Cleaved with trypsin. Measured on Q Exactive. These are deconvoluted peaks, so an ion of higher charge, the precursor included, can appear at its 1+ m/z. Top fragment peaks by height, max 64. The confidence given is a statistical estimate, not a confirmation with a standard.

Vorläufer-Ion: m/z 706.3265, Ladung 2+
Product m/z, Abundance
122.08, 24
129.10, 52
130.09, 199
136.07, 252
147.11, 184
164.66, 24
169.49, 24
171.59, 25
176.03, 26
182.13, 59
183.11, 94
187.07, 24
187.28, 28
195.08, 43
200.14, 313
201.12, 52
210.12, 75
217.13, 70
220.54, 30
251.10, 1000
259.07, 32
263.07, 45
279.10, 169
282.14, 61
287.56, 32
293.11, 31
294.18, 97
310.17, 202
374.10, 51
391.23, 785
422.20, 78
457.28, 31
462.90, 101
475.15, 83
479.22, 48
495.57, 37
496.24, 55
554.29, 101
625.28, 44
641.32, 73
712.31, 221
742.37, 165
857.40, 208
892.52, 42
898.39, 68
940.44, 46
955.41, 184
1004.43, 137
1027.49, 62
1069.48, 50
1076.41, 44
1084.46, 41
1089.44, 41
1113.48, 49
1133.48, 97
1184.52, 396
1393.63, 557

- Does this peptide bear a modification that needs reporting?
  Negative.

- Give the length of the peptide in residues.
  The peptide is 13 residues long.

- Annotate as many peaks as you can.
  m/z 129.10: y1-H2O+
m/z 130.09: y1-NH3+
m/z 136.07: Y immonium
m/z 147.11: y1+
m/z 200.14: a2+
m/z 210.12: b2-H2O+
m/z 282.14: b3-NH3+
m/z 310.17: y2+
m/z 496.24: y4+
m/z 625.28: y5+
m/z 712.31: y6+
m/z 898.39: y7+
m/z 955.41: y8+
m/z 1084.46: b11-H2O+
m/z 1113.48: y10+
m/z 1184.52: y11+

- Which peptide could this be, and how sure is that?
  QVAGTGWSEGEYK (near certain, 99%)

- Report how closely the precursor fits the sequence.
  Expected m/z 706.3281; deviation -2.2 ppm.

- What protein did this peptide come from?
  SH3 domain-containing protein 1 (SH3P1, Q9C865), residues 397 to 409 (other genes whose proteins hold it: 3).

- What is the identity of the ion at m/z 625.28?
  That's y5+ at m/z 625.28, in other words the last 5 residues (EGEYK), charge 1+.

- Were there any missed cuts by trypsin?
  None.